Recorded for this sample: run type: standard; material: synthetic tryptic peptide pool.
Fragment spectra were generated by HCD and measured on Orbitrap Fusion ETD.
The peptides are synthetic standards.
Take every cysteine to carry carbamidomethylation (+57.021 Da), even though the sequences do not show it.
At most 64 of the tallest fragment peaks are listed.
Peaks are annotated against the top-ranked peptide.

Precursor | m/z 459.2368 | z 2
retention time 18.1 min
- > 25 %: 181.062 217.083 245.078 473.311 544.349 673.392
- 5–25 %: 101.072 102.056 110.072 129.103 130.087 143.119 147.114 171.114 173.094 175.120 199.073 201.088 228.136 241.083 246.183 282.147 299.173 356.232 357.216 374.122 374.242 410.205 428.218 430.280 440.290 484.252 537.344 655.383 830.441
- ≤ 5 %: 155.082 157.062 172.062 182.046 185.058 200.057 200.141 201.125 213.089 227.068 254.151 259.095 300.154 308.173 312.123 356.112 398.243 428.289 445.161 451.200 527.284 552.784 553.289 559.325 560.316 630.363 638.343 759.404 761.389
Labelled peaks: 147.114 y1; 246.183 y2; 374.242 y3; 473.311 y4; 544.349 y5; 673.392 y6; 245.078 b2; 374.122 b3; 445.161 b4; 129.103 y1-H2O; 130.087 y1-NH3; 356.232 y3-H2O; 357.216 y3-NH3; 655.383 y6-H2O; 227.068 b2-H2O; 356.112 b3-H2O; 217.083 a2; 143.119 int(AV-CO); 171.114 int(AV); 173.094 int(EA-CO); 200.141 int(VQ-CO); 201.088 int(EA); 228.136 int(VQ); 241.083 int(EE-H2O); 259.095 int(EE); 282.147 int(EAV-H2O); 299.173 int(AVQ); 300.154 int(EAV); 398.243 int(AVQV); 428.218 int(EAVQ); 101.072 Q immonium; 102.056 E immonium
Sequence: DEEAVQVK - secure, 99%
Modified residues: none | Molecular formula: C38H64N10O16 | Mass error: +9.7 ppm | Share of listed intensity explained: 77% | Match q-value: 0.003 | Precursor neutral mass: 916.459 Da | Peptide ends: one end was not made by the enzyme | Order not fixed by the main ion series: D1-E2